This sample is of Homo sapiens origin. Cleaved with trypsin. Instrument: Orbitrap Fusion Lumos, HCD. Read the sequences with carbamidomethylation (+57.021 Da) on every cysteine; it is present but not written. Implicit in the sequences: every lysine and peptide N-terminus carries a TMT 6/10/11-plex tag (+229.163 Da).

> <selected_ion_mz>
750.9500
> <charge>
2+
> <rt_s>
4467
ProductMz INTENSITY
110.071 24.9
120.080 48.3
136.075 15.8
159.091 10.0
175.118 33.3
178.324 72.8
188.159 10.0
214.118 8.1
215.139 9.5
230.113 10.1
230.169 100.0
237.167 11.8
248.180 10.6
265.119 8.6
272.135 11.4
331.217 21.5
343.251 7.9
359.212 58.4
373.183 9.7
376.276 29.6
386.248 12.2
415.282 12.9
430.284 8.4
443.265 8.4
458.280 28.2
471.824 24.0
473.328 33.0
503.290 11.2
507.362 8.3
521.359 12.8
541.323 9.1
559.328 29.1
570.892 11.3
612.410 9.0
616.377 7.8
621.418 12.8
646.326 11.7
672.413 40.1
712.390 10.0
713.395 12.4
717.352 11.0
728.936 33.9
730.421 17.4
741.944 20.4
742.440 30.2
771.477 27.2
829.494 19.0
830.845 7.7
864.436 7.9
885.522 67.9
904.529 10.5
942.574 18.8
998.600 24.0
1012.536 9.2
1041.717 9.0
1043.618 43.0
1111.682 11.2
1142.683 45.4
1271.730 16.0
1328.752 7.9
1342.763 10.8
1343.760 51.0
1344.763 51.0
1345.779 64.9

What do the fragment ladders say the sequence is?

Taking the precursor at m/z 750.9500 with its charge of 2+, we get a neutral mass of 1499.885 Da.

y-ion series, C-terminus onward, starting at 19.018 (water plus a proton):
y1 175.118: +156.100 = R
y(n) 503.290: +328.172 = a gap of unknown composition
y(n) 616.377: +113.087 = L/I
y(n) 730.421: +114.044 = N
y(n) 829.494: +99.073 = V
y(n) 942.574: +113.080 = L/I
y(n) 1043.618: +101.044 = T
y(n) 1142.683: +99.065 = V
From the final y ion to the whole peptide (MH+): 358.21 = E with the terminal +229.16

b series, N-terminal end first, starting from the mass of a proton (1.007):
b1 359.212: +358.205 = E with the terminal +229.16
b2 458.280: +99.068 = V
b3 559.328: +101.048 = T
b4 672.413: +113.085 = L/I
b5 771.477: +99.064 = V
b6 885.522: +114.045 = N
b7 998.600: +113.078 = L/I
b8 1111.682: +113.082 = L/I
Last b ion to whole peptide (MH+, less water): 371.20 = a gap of unknown composition

Given the precursor mass, the b ion at 1111.682 and the y ion at 175.118 break bonds that are 215.10 apart: a gap that could be N + T, or Q + S

From these steps alone: EVTLVNLL(215.10 Da)R. Mass does not tell L from I, so L stands for either.

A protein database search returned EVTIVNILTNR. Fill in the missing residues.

TN weighs 215.091, for the gap of 215.10.
Total: 1499.887 Da calculated, 1499.885 Da from the precursor.

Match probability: 99%
Peak identities: 175.12 y1; 214.12 int. VN; 215.14 int. TI; 230.17 intact tag; 272.14 y2-NH3; 331.22 a1; 359.21 b1; 373.18 y3-NH3; 430.28 a2; 458.28 b2; 503.29 y4; 541.32 b3-H2O; 559.33 b3; 616.38 y5; 672.41 b4; 713.40 y6-NH3; 730.42 y6; 741.94 precursor-H2O++; 742.44 precursor-NH3++; 771.48 b5; 829.49 y7; 885.52 b6; 942.57 y8; 998.60 b7; 1043.62 y9; 1111.68 b8; 1142.68 y10